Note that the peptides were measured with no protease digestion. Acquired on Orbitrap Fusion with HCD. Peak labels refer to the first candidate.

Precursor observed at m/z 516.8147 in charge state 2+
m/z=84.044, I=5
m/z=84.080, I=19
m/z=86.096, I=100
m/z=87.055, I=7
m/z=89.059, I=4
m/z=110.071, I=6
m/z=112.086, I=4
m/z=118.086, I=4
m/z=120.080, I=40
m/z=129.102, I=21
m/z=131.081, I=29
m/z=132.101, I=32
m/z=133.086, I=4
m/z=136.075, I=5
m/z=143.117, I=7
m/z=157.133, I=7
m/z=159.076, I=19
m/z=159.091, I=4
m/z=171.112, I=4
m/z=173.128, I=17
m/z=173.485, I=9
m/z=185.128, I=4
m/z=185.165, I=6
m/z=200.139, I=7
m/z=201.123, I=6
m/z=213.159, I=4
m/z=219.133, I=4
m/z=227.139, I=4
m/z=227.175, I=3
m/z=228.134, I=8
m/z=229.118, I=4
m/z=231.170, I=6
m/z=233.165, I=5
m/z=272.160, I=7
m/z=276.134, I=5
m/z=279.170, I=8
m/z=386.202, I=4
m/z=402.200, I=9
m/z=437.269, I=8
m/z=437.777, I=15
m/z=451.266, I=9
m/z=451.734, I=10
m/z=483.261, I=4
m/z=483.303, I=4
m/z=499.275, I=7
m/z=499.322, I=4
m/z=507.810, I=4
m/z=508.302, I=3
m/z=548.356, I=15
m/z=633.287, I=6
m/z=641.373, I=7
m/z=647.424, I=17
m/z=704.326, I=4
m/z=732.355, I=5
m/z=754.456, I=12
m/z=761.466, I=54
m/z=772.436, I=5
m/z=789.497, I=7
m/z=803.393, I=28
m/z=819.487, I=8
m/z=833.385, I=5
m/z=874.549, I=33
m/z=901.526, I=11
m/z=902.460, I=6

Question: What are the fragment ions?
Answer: 132.101 [y1] | 279.170 [y2] | 548.356 [y4] | 647.424 [y5] | 761.466 [y6] | 874.549 [y7] | 437.777 [y7++] | 159.076 [b2] | 272.160 [b3] | 386.202 [b4] | 641.373 [b6] | 754.456 [b7] | 901.526 [b8] | 451.266 [b8++] | 131.081 [a2] | 507.810 [prec-H2O++] | 508.302 [prec-NH3++] | 157.133 [int. AL-CO] | 185.128 [int. AL] | 200.139 [int. LN-CO] | 228.134 [int. LN] | 483.303 [int. LNVR] | 86.096 [immonium L/I] | 87.055 [immonium N] | 112.086 [immonium R-NH3] | 120.080 [immonium F]

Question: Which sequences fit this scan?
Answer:
* SALNVRLFL (prob. 0.99)

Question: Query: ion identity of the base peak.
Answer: m/z 86.096 is due to immonium L/I, that is, the immonium ion of leucine or isoleucine.

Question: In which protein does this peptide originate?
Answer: Protein timeless homolog (TIMELESS, Q9UNS1), residues 334 to 342.

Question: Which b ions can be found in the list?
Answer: b2, b3, b4, b6, b7 and b8.

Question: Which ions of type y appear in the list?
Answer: y1, y2, y4, y5, y6 and y7.